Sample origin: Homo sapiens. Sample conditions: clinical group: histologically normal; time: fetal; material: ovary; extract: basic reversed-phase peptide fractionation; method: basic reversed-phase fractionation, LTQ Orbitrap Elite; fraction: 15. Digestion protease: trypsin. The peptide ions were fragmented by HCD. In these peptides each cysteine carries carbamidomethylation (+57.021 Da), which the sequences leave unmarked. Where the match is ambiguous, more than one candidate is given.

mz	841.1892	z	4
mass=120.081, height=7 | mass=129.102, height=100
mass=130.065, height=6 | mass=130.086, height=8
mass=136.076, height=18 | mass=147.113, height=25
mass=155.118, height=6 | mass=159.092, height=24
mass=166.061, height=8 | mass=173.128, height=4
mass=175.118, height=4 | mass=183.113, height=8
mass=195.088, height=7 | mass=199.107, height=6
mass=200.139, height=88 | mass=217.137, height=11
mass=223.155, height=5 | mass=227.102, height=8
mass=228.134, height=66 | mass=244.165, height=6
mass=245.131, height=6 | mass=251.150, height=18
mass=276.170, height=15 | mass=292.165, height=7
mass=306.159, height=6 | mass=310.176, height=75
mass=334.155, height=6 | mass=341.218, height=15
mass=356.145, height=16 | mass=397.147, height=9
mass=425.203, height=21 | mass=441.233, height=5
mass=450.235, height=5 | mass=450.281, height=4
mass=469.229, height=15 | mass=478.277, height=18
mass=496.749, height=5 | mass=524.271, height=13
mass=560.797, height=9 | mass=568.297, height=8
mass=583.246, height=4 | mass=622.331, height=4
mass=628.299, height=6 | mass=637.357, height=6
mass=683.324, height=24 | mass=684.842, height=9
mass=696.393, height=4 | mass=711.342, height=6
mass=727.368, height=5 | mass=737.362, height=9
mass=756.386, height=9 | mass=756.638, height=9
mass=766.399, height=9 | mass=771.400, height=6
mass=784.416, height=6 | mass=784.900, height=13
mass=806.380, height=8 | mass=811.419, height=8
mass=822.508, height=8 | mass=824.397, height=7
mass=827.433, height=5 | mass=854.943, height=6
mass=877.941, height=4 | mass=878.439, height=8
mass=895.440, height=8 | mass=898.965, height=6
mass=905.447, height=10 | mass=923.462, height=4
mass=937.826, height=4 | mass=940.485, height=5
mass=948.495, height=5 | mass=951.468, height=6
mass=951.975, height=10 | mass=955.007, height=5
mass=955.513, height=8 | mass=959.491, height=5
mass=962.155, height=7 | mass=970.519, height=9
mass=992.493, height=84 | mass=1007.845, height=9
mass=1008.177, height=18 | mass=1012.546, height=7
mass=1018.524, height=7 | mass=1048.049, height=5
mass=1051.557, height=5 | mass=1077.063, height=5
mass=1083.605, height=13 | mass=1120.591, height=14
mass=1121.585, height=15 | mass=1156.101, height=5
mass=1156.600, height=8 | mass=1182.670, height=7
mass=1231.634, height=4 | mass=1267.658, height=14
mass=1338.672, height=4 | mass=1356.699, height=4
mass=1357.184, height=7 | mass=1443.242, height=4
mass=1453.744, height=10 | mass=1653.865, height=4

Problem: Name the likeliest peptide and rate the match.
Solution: NIIHGSDSVKSAEKEISLWFKPEELVDYK, 99%

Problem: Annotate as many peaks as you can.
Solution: 120.081 is imm F; 129.102 is y1-H2O; 130.086 is y1-NH3; 136.076 is imm Y; 147.113 is y1; 159.092 is imm W; 195.088 is internal HG; 199.107 is internal PE-CO; 200.139 is a2; 223.155 is internal IH-CO; 227.102 is internal PE; 228.134 is b2; 251.150 is internal IH; 276.170 is internal FK; 292.165 is y2-H2O; 306.159 is internal WF-CO; 310.176 is y2; 334.155 is internal WF; 341.218 is b3; 356.145 is internal PEE; 397.147 is internal HGSD; 425.203 is y3; 450.281 is a4; 469.229 is internal PEEL; 478.277 is b4; 496.749 is y8 2+; 524.271 is y4; 560.797 is y9 2+; 568.297 is internal PEELV; 622.331 is b6; 637.357 is y5; 683.324 is internal PEELVD; 727.368 is y11 2+; 737.362 is b7; 766.399 is y6; 806.380 is b8-H2O; 824.397 is b8; 827.433 is y13 2+; 854.943 is b16 2+; 895.440 is y7; 905.447 is b9-H2O; 923.462 is b9; 948.495 is y15 2+; 955.007 is b18 2+; 955.513 is b18 2+ M+1; 962.155 is y25 3+; 992.493 is y8; 1007.845 is y26 3+; 1008.177 is y26 3+ M+1; 1012.546 is y16 2+; 1048.049 is b19 2+; 1051.557 is b10; 1077.063 is y17 2+; 1120.591 is y9; 1121.585 is b20 2+; 1156.101 is y19 2+; 1156.600 is y19 2+ M+1; 1267.658 is y10; 1338.672 is b13; 1453.744 is y11; 1653.865 is y13

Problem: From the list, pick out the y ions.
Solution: y1, y2, y3, y4, y5, y6, y7, y8, y9, y10, y11, y13, y15, y16, y17, y19, y25 and y26.

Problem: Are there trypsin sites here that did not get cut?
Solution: 2 altogether: after K10 and K14.